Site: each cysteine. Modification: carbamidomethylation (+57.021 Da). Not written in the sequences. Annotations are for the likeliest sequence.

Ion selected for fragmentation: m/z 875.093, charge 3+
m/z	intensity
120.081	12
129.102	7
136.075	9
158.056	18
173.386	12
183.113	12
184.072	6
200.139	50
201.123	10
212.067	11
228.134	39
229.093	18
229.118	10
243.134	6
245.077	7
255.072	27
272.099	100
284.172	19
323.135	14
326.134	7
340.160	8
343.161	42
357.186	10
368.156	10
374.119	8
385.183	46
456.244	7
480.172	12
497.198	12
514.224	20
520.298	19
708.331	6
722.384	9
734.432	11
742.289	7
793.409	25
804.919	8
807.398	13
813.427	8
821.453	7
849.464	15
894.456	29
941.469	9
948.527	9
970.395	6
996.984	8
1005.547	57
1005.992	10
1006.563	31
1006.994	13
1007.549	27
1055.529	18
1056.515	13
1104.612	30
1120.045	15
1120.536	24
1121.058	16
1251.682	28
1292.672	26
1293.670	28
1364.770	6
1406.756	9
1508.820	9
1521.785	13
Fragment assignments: 284.172 is y2 | 520.298 is y4 | 734.432 is y6 | 849.464 is y7 | 948.527 is y8 | 1005.547 is y9 | 1104.612 is y10 | 1251.682 is y11 | 1364.770 is y12 | 1508.820 is y14 | 941.469 is y17++ | 1005.992 is y18++ | 1055.529 is y19++ | 1120.045 is y20++ | 158.056 is b1 | 272.099 is b2 | 385.183 is b3 | 514.224 is b4 | 129.102 is y1-H2O | 996.984 is y18-H2O++ | 255.072 is b2-NH3 | 368.156 is b3-NH3 | 497.198 is b4-NH3 | 357.186 is a3 | 183.113 is int(SL-H2O) | 200.139 is int(NL-CO) | 201.123 is int(SL) | 228.134 is int(NL) | 229.118 is int(EV) | 243.134 is int(LE) | 245.077 is int(ED) | 374.119 is int(EDE) | 456.244 is int(NLEV) | 120.081 is Imm-F
Candidate: [Carbamyl]-NNLEVEDEEGSLFVGVDTIHVHK
Confidence: 80%
Also possible: another sequence or form 20%
Observed mass: 2622.257 Da

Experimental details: Sample details: organism: human gut microbiota; material: fecal microbes (stool). The proteins had been digested by trypsin. Spectra were acquired by HCD fragmentation; the instrument was Orbitrap Fusion.